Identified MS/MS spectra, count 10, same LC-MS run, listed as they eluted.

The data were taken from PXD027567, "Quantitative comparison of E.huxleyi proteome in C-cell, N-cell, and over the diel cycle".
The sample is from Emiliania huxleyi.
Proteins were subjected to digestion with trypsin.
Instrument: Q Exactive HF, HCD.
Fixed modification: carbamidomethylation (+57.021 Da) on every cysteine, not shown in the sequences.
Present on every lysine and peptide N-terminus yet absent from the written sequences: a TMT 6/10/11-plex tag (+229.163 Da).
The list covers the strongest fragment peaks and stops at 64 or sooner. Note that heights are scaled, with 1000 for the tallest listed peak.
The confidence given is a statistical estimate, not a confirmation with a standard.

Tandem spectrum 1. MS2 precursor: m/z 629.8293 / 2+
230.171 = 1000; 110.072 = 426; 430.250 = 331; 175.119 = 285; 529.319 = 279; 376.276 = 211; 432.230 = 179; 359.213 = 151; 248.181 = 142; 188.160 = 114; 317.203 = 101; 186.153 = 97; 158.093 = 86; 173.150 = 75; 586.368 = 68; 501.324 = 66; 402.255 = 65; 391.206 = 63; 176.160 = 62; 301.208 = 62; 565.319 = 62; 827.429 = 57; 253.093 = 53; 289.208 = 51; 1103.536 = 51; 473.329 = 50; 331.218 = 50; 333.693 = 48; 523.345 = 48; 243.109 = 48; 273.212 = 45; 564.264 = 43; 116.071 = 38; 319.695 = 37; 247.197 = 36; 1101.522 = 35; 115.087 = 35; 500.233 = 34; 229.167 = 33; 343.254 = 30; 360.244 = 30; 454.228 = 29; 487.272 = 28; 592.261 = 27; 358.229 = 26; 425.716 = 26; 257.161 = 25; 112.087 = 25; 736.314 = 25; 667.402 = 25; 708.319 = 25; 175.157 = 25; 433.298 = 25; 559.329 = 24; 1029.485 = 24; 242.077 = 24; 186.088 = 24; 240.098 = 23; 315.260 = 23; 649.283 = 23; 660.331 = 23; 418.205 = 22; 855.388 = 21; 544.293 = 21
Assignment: SDCGSFK [probable]
Intensity explained: 34%
Neutral mass: 1257.644 Da
Fragment assignments: 230.171 (tag ion); 289.208 (a1); 317.203 (b1); 376.276 (y1); 432.230 (b2); 523.345 (y2); 564.264 (a3); 592.261 (b3); 649.283 (b4); 667.402 (y4); 708.319 (a5); 736.314 (b5); 827.429 (y5)

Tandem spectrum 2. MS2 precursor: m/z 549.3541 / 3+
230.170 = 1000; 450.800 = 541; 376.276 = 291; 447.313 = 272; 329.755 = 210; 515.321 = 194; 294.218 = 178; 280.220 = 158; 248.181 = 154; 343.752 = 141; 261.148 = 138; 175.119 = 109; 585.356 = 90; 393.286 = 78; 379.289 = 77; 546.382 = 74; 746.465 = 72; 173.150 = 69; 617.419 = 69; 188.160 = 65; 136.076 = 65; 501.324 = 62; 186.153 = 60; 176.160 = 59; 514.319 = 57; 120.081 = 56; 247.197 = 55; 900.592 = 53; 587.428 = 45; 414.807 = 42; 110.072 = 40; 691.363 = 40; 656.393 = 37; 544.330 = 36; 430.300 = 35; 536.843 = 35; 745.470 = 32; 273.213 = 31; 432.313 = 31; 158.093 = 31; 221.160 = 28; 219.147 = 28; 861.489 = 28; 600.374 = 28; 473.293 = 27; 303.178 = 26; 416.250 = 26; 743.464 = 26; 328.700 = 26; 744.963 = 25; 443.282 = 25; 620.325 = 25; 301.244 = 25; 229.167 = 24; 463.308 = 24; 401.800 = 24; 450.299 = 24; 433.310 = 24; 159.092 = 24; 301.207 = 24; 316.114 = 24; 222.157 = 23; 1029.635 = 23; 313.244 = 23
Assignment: KVVDEAVAK [confident]
Intensity explained: 57%
Neutral mass: 1645.040 Da
Fragment assignments: 230.170 (tag ion); 294.218 (b1(2+)); 316.114 (int. DEA); 343.752 (b2(2+)); 376.276 (y1); 393.286 (b3(2+)); 447.313 (y2); 450.800 (b4(2+)); 515.321 (b5(2+)); 546.382 (y3); 587.428 (b1); 600.374 (b7(2+)); 617.419 (y4); 746.465 (y5); 861.489 (y6); 900.592 (b4); 1029.635 (b5)

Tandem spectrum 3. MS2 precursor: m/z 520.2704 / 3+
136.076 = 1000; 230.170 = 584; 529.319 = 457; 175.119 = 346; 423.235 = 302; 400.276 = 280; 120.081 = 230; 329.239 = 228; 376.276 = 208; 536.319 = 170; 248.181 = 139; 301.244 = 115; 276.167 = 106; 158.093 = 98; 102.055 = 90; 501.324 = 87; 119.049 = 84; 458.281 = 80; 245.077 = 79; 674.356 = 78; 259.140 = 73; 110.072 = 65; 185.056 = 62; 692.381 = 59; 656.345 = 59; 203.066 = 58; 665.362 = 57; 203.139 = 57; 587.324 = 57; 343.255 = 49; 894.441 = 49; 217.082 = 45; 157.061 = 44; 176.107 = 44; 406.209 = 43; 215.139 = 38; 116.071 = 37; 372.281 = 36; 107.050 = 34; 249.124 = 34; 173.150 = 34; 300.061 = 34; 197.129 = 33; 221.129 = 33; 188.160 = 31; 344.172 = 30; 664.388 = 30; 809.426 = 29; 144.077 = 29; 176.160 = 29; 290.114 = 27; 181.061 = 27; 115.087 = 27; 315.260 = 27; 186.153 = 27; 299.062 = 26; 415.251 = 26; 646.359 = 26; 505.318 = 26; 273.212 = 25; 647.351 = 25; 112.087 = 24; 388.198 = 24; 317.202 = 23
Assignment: VAEYSDEIFTR [confident]
Intensity explained: 75%
Neutral mass: 1557.789 Da
Fragment assignments: 102.055 (Imm-E); 112.087 (Imm-R-17); 120.081 (Imm-F); 136.076 (Imm-Y); 158.093 (y1-17); 175.119 (y1); 185.056 (int. SD-18); 203.066 (int. SD); 217.082 (int. DE-28); 221.129 (int. FT-28); 230.170 (tag ion); 245.077 (int. DE); 249.124 (int. FT); 259.140 (y2-17); 276.167 (y2); 301.244 (a1); 329.239 (b1); 372.281 (a2); 400.276 (b2); 406.209 (y3-17); 423.235 (y3); 501.324 (a3); 529.319 (b3); 536.319 (y4); 647.351 (y5-18); 664.388 (a4); 665.362 (y5); 692.381 (b4); 894.441 (b6)

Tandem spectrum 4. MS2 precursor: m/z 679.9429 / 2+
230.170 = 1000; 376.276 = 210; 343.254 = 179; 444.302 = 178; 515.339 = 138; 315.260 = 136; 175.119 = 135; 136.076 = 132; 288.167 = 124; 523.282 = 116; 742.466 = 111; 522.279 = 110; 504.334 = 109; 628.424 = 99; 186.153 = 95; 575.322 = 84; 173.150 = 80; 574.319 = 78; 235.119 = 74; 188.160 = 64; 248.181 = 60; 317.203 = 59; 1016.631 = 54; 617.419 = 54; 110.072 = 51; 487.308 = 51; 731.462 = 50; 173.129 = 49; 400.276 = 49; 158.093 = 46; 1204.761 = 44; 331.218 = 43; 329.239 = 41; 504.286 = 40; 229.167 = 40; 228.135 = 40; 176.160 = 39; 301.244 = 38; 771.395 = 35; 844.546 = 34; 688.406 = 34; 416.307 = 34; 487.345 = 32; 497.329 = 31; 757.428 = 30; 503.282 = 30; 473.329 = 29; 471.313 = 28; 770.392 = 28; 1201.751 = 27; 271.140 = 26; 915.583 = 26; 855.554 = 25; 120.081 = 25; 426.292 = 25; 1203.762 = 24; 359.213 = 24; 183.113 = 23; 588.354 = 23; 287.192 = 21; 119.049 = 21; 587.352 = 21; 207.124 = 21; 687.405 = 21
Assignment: LTALNIQK [confident]
Intensity explained: 54%
Neutral mass: 1357.871 Da
Fragment assignments: 230.170 (tag ion); 315.260 (a1); 343.254 (b1); 376.276 (y1); 416.307 (a2); 426.292 (b2-18); 444.302 (b2); 487.308 (y2-17); 487.345 (a3); 497.329 (b3-18); 504.334 (y2); 515.339 (b3); 617.419 (y3); 628.424 (b4); 731.462 (y4); 742.466 (b5); 844.546 (y5); 855.554 (b6); 915.583 (y6); 1016.631 (y7)

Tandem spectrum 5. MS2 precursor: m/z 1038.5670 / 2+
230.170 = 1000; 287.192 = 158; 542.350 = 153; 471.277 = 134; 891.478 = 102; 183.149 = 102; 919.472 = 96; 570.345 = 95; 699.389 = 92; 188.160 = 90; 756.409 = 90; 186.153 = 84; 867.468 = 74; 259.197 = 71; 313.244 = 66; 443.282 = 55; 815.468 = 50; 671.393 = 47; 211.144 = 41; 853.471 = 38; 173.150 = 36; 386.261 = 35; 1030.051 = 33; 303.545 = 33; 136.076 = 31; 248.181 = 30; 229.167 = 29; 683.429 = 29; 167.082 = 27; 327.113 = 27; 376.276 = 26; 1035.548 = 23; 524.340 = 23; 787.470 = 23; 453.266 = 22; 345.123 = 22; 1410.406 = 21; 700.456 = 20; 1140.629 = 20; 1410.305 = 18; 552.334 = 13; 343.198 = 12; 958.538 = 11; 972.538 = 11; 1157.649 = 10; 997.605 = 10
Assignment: GPSVEGYPSCLKPIN [confident]
Intensity explained: 76%
Species: Emiliania huxleyi
Neutral mass: 2075.119 Da
Fragment assignments: 136.076 (Imm-Y); 230.170 (tag ion); 259.197 (a1); 287.192 (b1); 327.113 (int. PSC-18); 343.198 (y3); 345.123 (int. PSC); 443.282 (a3); 453.266 (b3-18); 471.277 (b3); 542.350 (a4); 552.334 (b4-18); 570.345 (b4); 671.393 (a5); 683.429 (y4-17); 699.389 (b5); 700.456 (y4); 756.409 (b6); 815.468 (int. PSCLK); 867.468 (b12(2+)); 891.478 (a7); 919.472 (b7); 972.538 (b14(2+)); 1030.051 (parent-17(2+)); 1140.629 (y8-17); 1157.649 (y8)

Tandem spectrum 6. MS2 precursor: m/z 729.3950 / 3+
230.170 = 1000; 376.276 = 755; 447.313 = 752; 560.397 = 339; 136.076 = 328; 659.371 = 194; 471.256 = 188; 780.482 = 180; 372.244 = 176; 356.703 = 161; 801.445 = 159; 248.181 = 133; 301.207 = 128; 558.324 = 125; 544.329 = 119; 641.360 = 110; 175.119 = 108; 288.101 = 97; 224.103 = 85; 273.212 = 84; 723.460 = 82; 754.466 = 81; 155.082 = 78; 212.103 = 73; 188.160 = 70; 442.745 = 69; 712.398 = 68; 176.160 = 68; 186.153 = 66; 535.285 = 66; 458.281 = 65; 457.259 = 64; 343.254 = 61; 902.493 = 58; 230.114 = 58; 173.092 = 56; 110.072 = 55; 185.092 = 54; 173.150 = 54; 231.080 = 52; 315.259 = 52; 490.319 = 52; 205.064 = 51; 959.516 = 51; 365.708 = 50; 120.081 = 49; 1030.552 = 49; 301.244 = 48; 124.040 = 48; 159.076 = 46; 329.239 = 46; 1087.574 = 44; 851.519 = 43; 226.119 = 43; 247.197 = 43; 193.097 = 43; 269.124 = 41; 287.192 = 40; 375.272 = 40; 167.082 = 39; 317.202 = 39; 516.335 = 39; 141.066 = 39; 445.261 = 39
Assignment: AAWTAATGAGM[Oxidation]TAGYLAK [confident]
Intensity explained: 68%
Species: Emiliania huxleyi
Neutral mass: 2185.163 Da
Fragment assignments: 136.076 (Imm-Y); 141.066 (int. TG-18); 155.082 (int. TA-18); 159.076 (int. TG); 173.092 (int. TA); 205.064 (int. GM[Oxidation]); 212.103 (int. ATG-18); 230.114 (int. ATG); 230.170 (tag ion); 273.212 (a1); 301.207 (b1); 372.244 (b2); 376.276 (y1); 447.313 (y2); 558.324 (b3); 560.397 (y3); 641.360 (b4-18); 659.371 (b4); 712.398 (b5-18); 723.460 (y4); 780.482 (y5); 801.445 (b6); 851.519 (y6); 902.493 (b7); 959.516 (b8); 1030.552 (b9); 1087.574 (b10)

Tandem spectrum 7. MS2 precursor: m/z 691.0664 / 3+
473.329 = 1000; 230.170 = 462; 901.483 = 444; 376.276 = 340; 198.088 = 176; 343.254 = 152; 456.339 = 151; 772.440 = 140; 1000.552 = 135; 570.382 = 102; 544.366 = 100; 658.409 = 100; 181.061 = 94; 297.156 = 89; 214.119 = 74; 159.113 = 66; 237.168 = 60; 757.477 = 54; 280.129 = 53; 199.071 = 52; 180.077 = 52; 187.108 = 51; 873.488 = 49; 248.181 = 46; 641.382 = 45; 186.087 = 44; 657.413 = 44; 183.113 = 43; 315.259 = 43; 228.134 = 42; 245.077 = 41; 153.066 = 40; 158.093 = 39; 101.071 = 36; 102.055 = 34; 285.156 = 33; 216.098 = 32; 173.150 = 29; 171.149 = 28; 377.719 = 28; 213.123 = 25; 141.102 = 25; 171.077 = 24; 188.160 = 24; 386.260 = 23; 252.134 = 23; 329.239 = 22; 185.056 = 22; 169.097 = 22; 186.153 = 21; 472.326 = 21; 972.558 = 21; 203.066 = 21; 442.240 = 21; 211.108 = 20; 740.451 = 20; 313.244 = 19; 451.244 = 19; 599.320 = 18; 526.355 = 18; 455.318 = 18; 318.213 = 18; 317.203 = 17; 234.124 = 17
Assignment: LINSDEVQSVVNAPK [confident]
Intensity explained: 83%
Neutral mass: 2070.177 Da
Fragment assignments: 101.071 (Imm-Q); 102.055 (Imm-E); 141.102 (int. AP-28); 158.093 (int. NA-28); 159.113 (int. SV-28); 169.097 (int. AP); 185.056 (int. SD-18); 186.087 (int. NA); 187.108 (int. SV); 198.088 (int. QS-18); 203.066 (int. SD); 214.119 (int. VN); 216.098 (int. QS); 228.134 (int. IN); 230.170 (tag ion); 237.168 (y2(2+)); 245.077 (int. DE); 285.156 (int. VNA); 315.259 (a1); 343.254 (b1); 376.276 (y1); 455.318 (y2-18); 456.339 (b2); 473.329 (y2); 526.355 (y3-18); 544.366 (y3); 570.382 (b3); 641.382 (y4-17); 657.413 (b4); 658.409 (y4); 740.451 (y5-17); 757.477 (y5); 772.440 (b5); 873.488 (a6); 901.483 (b6); 972.558 (a7); 1000.552 (b7)

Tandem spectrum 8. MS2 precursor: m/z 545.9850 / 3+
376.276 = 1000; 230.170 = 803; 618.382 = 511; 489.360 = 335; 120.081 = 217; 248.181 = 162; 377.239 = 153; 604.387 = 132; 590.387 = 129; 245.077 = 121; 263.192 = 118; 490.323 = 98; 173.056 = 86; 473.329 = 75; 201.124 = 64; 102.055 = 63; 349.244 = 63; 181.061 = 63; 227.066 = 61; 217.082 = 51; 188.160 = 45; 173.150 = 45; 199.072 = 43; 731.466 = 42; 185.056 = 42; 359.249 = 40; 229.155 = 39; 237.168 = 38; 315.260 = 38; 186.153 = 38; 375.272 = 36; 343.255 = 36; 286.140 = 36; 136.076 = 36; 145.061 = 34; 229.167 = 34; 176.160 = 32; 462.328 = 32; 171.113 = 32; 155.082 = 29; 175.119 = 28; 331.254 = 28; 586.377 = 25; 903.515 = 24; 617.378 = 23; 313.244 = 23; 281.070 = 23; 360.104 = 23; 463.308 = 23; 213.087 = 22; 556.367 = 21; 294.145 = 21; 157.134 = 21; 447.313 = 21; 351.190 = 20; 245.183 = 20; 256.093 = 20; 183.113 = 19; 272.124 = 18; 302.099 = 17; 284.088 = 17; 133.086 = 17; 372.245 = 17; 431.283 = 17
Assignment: FLGALGDEDLK [confident]
Intensity explained: 75%
Neutral mass: 1634.933 Da
Fragment assignments: 102.055 (Imm-E); 120.081 (Imm-F); 145.061 (int. GD-28); 171.113 (int. LG); 173.056 (int. GD); 217.082 (int. DE-28); 227.066 (int. DE-18); 230.170 (tag ion); 245.077 (int. DE); 245.183 (y2(2+)); 284.088 (int. GDE-18); 286.140 (int. LGD); 302.099 (int. GDE); 349.244 (a1); 359.249 (y1-17); 360.104 (int. DED); 376.276 (y1); 377.239 (b1); 462.328 (a2); 489.360 (y2); 490.323 (b2); 586.377 (y3-18); 590.387 (a4); 604.387 (y3); 618.382 (b4); 731.466 (b5); 903.515 (b7)

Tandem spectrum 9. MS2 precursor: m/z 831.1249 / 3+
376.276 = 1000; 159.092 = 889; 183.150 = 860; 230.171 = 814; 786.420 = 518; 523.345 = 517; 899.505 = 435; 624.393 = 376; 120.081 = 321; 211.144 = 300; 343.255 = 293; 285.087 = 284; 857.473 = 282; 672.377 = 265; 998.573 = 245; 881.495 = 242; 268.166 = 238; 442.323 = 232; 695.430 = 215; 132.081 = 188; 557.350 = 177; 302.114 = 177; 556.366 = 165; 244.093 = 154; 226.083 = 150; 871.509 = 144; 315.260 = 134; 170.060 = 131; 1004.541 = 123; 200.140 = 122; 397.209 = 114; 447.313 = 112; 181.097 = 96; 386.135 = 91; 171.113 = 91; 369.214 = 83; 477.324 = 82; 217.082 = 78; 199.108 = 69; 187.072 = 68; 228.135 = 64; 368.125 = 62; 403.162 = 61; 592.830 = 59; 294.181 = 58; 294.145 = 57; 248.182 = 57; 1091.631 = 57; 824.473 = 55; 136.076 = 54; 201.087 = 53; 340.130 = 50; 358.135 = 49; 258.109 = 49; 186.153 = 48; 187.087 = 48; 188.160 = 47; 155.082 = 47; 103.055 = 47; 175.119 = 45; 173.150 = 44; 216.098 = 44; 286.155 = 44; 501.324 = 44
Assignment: LVDDNLVWDTPLGEATFK [confident]
Intensity explained: 78%
Neutral mass: 2490.353 Da
Fragment assignments: 120.081 (Imm-F); 159.092 (Imm-W); 171.113 (int. LG); 181.097 (int. TP-18); 183.150 (int. PL-28); 187.072 (int. GE); 199.108 (int. TP); 200.140 (int. NL-28); 201.087 (int. EA); 211.144 (int. PL); 217.082 (int. DT); 228.135 (int. NL); 230.171 (tag ion); 258.109 (int. GEA); 268.166 (int. PLG); 286.155 (int. VW); 302.114 (int. WD); 315.260 (a1); 343.255 (b1); 369.214 (int. TPLG); 376.276 (y1); 397.209 (int. PLGE); 403.162 (int. WDT); 442.323 (b2); 523.345 (y2); 557.350 (b3); 624.393 (y3); 672.377 (b4); 695.430 (y4); 786.420 (b5); 824.473 (y5); 871.509 (a6); 881.495 (y6); 899.505 (b6); 998.573 (b7); 1091.631 (y8)

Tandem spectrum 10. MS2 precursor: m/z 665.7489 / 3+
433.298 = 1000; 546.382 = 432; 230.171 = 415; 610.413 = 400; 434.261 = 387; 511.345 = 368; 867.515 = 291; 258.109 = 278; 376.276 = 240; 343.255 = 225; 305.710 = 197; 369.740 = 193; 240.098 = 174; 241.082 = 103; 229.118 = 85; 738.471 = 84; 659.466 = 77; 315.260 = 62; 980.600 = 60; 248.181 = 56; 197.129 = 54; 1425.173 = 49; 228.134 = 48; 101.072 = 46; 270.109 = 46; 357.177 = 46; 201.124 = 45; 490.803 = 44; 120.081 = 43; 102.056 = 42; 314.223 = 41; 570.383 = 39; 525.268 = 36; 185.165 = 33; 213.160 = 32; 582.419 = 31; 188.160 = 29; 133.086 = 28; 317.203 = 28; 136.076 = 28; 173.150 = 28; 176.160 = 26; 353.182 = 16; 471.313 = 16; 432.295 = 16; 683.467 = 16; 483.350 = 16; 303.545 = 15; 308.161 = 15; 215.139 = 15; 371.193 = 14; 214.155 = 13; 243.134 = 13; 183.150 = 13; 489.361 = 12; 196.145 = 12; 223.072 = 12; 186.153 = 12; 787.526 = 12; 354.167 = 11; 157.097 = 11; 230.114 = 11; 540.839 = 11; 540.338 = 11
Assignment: IPAVQELVEQLLGK [confident]
Intensity explained: 74%
Species: Emiliania huxleyi
Neutral mass: 1994.225 Da
Fragment assignments: 101.072 (Imm-Q); 102.056 (Imm-E); 185.165 (int. LV-28); 201.124 (int. VE-28); 213.160 (int. LV); 215.139 (int. EL-28); 228.134 (int. VQ); 229.118 (int. VE); 230.114 (int. QE-28); 230.171 (tag ion); 240.098 (int. QE-18); 243.134 (int. EL); 258.109 (int. QE); 315.260 (a1); 343.255 (b1); 353.182 (int. QEL-18); 357.177 (int. VQE); 371.193 (int. QEL); 376.276 (y1); 433.298 (y2); 483.350 (a3); 511.345 (b3); 525.268 (int. PAVQE); 546.382 (y3); 582.419 (a4); 610.413 (b4); 659.466 (y4); 738.471 (b5); 787.526 (y5); 867.515 (b6); 980.600 (b7)